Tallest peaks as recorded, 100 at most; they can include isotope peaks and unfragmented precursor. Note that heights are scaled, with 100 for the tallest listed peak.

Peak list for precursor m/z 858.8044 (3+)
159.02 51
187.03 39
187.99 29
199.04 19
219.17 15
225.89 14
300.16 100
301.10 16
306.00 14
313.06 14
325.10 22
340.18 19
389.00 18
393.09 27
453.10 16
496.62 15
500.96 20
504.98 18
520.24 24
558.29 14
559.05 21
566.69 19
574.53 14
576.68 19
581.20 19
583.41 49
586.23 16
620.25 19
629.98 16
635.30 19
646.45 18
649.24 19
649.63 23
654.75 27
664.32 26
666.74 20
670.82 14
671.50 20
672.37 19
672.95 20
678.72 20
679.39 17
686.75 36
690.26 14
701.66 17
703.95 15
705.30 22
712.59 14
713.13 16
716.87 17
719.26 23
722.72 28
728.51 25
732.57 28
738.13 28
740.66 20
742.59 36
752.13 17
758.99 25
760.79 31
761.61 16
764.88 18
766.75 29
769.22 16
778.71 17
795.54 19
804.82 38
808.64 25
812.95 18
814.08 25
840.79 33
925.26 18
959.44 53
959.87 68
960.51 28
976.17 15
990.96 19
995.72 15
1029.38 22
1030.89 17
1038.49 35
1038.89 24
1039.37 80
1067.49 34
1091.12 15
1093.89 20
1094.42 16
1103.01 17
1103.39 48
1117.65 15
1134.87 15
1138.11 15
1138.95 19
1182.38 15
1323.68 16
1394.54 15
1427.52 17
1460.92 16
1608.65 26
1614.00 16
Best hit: SVLAQSAPVLTIAQQAAHDNATVIR [0.99]
Molecular formula: C111H188N34O36; Bond coverage: 11 of 24; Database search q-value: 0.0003; Order not fixed by the main ion series: S1-V2, P8-L10, T11-A13, A16-T22, V23-R25
Peaks accounted for:
y10 1067.49
y12 1323.68
y15^2 804.82
y18^2 959.87
y20^2 1038.49
y21^2 1103.01
y22^2 1138.11
b2 187.03
b3 300.16
b6 586.23
b14^2 690.26
b22^2 1094.42
a2 159.02
a6 558.29

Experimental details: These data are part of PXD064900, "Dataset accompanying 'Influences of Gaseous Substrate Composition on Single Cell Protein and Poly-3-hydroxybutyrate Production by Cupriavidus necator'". Sample origin: Cupriavidus necator H16. Cupriavidus necator was grown in bioreactors on different H2:CO2 gas ratios (1:1, 3:1, 8:1) to study single cell protein and PHB production. Cell pellets were sampled on days 0, 1 and 7 for label-free proteomics to compare protein expression across gas ratios and time. Recorded for this sample: strain: H16 (ATCC 17699); material: cell pellet; medium: defined minimal medium DSM 55 modified. Digested with trypsin. Instrument used: Orbitrap Fusion Lumos. Fragment masses are of low resolution, good to about 0.5 m/z.